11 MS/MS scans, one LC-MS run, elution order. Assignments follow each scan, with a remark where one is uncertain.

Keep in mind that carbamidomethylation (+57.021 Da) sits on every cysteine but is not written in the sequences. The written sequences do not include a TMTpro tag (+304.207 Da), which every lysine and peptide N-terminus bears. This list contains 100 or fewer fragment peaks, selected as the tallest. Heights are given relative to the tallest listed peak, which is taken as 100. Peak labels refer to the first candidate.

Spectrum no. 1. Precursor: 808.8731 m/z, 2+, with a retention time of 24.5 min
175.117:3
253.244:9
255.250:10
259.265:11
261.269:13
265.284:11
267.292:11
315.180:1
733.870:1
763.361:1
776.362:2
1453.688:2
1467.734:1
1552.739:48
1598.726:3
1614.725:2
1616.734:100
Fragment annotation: 175.117 y1 +R; 1616.734 parent
Candidate: EM(ox)ASPSESSESR, tentative, 60%

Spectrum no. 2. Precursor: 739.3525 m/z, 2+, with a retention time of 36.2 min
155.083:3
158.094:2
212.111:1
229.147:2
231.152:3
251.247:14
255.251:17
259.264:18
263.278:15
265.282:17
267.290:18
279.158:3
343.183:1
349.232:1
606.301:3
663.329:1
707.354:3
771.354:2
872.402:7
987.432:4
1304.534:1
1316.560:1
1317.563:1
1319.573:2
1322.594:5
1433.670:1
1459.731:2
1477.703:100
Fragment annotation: 771.354 y7; 872.402 y8 +T; 987.432 y9 +D; 606.301 b3 +ADD; 707.354 b4 +T; 158.094 y1-NH3; 1477.703 parent
Candidate: ADDTPGGQCPR, good, 90%

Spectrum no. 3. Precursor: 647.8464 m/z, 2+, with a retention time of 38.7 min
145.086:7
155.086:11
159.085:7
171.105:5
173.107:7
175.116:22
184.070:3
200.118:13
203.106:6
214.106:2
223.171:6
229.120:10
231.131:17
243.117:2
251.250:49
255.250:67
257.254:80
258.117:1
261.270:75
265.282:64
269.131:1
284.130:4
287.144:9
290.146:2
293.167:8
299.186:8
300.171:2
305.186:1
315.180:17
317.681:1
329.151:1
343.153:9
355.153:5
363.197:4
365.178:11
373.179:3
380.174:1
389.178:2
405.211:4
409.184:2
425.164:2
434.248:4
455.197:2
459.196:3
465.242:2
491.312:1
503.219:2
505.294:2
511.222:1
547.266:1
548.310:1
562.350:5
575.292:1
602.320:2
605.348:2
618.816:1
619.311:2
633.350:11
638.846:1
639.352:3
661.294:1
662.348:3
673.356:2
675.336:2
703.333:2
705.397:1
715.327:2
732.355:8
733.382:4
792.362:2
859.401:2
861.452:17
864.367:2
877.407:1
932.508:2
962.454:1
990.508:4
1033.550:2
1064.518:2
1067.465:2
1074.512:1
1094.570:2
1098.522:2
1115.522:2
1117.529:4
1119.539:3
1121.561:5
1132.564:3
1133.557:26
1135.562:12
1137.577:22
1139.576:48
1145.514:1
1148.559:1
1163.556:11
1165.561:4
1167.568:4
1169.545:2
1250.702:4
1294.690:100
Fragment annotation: 175.116 y1 +R; 363.197 y3 +TS; 662.348 y6 +VEA; 505.294 b2 +EA; 633.350 b3 +Q; 861.452 b5 +VE; 932.508 b6 +A; 1033.550 b7 +T; 605.348 a3; 638.846 parent-H2O^2; 1294.690 parent
Candidate: EAQVEATSR, good, 90%

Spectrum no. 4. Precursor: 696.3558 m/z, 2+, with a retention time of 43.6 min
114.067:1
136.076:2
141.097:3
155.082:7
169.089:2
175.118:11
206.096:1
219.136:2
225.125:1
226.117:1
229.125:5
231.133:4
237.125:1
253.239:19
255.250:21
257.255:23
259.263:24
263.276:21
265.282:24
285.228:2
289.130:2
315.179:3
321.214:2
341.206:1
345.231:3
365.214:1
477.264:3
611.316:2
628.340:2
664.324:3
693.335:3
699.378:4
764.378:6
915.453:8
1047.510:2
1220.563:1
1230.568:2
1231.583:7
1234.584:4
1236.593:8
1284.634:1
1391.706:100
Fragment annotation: 175.118 y1 +R; 345.231 y3 +VA; 628.340 y6 +PGE; 699.378 y7 +A; 915.453 y9 +SE; 477.264 b2 +GD; 693.335 b4 +SE; 764.378 b5 +A; 1047.510 b8 +PGE; 229.125 y2-NH3; 611.316 y6-NH3; 1391.706 parent
Candidate: GDSEAPGEVAR, good, 90%

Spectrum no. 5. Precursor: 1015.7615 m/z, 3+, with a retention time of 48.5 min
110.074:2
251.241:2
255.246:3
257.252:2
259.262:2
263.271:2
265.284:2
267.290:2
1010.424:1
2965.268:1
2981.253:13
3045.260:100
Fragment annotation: 3045.260 parent; 110.074 imm H
Candidate: CSANCCEDNQASM(ox)QQVHQCIER, tentative, 60%

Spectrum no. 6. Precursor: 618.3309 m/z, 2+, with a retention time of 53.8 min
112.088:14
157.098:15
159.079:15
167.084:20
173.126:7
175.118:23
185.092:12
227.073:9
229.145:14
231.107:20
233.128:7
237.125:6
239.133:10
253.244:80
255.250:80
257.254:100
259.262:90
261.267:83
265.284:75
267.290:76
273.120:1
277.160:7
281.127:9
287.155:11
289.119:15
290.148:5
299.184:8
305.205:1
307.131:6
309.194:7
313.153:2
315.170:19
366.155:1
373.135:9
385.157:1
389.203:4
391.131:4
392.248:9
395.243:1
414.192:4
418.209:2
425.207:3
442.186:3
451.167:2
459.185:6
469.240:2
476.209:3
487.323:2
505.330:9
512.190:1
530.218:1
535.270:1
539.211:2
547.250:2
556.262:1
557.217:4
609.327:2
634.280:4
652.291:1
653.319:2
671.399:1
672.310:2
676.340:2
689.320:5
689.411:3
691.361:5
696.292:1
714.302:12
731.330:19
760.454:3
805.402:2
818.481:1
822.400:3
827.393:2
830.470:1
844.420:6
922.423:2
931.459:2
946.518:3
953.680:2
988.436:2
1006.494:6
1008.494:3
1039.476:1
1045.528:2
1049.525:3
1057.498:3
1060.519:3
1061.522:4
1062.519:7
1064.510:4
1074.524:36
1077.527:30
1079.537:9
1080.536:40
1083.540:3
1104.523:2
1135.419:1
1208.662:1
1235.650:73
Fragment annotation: 175.118 y1 +R; 290.148 y2 +D; 476.209 y4 +GE; 547.250 y5 +A; 634.280 y6 +S; 731.330 y7 +P; 844.420 y8 +L; 392.248 b1 +S; 505.330 b2 +L; 689.411 b4 +PS; 760.454 b5 +A; 946.518 b7 +GE; 273.120 y2-NH3; 459.185 y4-NH3; 530.218 y5-NH3; 714.302 y7-NH3; 827.393 y8-NH3; 414.192 y8-NH3^2; 487.323 b2-H2O; 671.399 b4-H2O; 609.327 parent-H2O^2; 1235.650 parent; 112.088 imm R-NH3
Candidate: SLPSAGEDR, good, 90%

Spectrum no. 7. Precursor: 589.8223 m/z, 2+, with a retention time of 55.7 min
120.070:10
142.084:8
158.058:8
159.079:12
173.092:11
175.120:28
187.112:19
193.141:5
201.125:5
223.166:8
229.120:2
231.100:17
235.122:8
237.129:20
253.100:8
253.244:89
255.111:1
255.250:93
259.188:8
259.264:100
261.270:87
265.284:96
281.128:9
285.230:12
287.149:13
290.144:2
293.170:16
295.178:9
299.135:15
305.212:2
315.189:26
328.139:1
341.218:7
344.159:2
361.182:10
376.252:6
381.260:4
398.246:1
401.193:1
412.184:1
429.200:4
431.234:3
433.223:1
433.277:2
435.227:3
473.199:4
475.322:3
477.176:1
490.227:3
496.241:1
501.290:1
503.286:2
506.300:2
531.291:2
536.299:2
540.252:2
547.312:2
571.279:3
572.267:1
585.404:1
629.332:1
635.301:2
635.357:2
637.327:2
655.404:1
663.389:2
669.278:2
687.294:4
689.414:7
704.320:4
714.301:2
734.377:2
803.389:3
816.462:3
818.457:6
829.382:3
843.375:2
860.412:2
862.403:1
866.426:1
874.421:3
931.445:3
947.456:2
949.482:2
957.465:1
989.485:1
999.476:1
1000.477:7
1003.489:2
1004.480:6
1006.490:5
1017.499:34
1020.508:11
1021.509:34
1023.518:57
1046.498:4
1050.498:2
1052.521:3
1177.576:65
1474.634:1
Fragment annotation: 175.120 y1 +R; 290.144 y2 +D; 361.182 y3 +A; 490.227 y4 +E; 704.320 y6 +DV; 803.389 y7 +V; 376.252 b1 +A; 475.322 b2 +V; 689.414 b4 +DV; 818.457 b5 +E; 344.159 y3-NH3; 473.199 y4-NH3; 571.279 y5-H2O; 572.267 y5-NH3; 687.294 y6-NH3; 305.212 intact tag
Candidate: AVDVEADR, good, 90%

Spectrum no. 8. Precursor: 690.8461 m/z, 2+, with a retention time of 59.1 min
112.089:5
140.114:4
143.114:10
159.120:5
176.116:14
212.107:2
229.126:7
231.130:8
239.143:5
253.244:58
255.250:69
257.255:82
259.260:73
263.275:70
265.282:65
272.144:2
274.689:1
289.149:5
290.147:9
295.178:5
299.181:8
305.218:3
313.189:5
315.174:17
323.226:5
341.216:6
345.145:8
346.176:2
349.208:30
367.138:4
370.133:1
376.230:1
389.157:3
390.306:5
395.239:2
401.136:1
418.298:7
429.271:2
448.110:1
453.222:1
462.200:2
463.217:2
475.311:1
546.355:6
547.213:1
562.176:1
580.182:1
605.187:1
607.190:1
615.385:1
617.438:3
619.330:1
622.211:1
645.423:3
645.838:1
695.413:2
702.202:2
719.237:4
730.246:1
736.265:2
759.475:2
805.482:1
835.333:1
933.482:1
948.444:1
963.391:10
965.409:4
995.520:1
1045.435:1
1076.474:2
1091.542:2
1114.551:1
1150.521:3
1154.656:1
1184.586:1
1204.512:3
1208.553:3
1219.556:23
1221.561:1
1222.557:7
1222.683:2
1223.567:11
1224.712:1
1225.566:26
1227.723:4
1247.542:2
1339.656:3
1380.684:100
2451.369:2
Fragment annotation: 290.147 y2 +DR; 736.265 y6; 835.333 y7 +V; 963.391 y9 +GA; 418.298 b1 +I; 546.355 b3 +GA; 645.423 b4 +V; 1091.542 b8; 719.237 y6-NH3; 390.306 a1; 1380.684 parent
Candidate: IGAVNCGDDR, good, 90%

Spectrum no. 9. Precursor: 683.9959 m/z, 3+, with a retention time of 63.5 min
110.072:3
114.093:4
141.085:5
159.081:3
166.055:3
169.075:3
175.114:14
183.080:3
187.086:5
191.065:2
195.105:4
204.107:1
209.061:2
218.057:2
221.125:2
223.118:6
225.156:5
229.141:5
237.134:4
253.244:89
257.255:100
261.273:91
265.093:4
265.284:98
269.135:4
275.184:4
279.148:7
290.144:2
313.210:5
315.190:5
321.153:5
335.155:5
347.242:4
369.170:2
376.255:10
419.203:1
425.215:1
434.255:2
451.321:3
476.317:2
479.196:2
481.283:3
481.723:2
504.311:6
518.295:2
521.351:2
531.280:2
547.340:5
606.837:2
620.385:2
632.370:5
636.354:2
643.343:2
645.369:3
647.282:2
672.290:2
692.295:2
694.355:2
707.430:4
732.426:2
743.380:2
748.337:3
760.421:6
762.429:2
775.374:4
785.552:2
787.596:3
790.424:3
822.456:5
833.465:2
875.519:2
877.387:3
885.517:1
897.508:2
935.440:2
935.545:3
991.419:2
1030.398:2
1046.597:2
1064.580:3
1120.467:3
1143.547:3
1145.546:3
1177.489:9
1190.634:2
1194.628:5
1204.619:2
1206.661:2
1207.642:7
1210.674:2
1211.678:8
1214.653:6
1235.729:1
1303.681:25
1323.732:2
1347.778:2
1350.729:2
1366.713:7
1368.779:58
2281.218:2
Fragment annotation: 290.144 y2 +DR; 531.280 y4 +LQ; 748.337 y6 +GC; 877.387 y7 +E; 991.419 y8 +N; 1120.467 y9 +E; 1177.489 y10 +G; 376.255 b1 +A; 504.311 b2 +Q; 632.370 b3 +Q; 760.421 b4 +Q; 476.317 a2; 732.426 a4
Candidate: AQQQIGENEGCLQDR, good, 90%

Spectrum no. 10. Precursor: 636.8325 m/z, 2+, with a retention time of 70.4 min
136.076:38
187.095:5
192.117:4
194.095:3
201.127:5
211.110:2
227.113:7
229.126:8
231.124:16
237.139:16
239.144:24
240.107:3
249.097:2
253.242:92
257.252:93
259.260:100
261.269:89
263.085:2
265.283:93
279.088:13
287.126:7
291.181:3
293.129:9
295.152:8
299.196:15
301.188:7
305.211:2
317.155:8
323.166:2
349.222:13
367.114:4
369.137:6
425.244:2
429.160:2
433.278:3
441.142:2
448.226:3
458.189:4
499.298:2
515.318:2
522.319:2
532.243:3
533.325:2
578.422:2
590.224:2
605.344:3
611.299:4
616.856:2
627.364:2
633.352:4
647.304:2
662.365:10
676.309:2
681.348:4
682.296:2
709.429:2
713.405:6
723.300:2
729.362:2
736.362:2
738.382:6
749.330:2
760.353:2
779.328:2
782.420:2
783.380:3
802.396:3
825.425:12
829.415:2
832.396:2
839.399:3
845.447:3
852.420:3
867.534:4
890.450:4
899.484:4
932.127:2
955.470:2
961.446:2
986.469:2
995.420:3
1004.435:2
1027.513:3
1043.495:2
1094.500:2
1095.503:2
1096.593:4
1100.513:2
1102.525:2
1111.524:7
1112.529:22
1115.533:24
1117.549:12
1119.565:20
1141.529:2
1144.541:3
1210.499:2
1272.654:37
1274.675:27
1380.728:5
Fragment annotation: 448.226 y3 +ICR; 611.299 y4 +Y; 839.399 y6 +VE; 533.325 b2 +EV; 662.365 b3 +E; 825.425 b4 +Y; 723.300 y5-NH3; 515.318 b2-H2O; 1272.654 parent; 136.076 imm Y; 305.211 intact tag
Candidate: EVEYICR, good, 85%

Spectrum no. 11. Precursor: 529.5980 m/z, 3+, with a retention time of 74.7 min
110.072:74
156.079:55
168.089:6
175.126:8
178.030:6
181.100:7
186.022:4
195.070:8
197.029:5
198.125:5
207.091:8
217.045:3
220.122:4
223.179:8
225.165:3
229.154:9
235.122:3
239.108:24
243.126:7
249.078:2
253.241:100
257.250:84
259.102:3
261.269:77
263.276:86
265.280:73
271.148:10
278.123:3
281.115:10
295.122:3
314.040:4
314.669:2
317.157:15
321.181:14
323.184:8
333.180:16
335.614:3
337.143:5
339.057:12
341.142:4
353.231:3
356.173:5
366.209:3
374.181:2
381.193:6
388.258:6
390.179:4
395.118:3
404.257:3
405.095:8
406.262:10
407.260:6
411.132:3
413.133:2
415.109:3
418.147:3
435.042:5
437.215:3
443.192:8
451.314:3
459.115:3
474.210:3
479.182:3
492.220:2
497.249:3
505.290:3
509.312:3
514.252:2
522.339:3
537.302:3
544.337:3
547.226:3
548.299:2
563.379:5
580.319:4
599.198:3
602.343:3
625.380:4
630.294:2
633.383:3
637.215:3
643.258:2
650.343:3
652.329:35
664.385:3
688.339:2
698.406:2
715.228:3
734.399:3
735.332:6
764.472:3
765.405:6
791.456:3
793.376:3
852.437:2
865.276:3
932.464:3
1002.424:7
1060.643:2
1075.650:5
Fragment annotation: 156.079 y1 +H; 381.193 y3 +PQ; 735.332 y6 +PEQ; 406.262 b1 +T; 537.302 b2 +M; 652.329 b3 +D; 765.405 b4 +I; 852.437 b5 +S; 492.220 y4-NH3; 509.312 a2; 110.072 imm H
Candidate: TMDISPEQPQH, firm, 98%

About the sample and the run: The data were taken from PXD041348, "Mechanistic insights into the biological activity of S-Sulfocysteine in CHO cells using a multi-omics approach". The sample material stems from Cricetulus griseus. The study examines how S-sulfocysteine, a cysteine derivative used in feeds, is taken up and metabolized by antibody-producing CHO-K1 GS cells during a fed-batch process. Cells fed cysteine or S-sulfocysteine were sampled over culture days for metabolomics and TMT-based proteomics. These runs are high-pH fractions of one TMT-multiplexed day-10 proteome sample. Sample conditions: run type: fraction series; strain: CHO-K1 GS; material: cells; extract: tryptic peptides, high pH reversed-phase fraction; fraction: fraction 1. Digestion was done with trypsin. The instrument used was timsTOF Pro.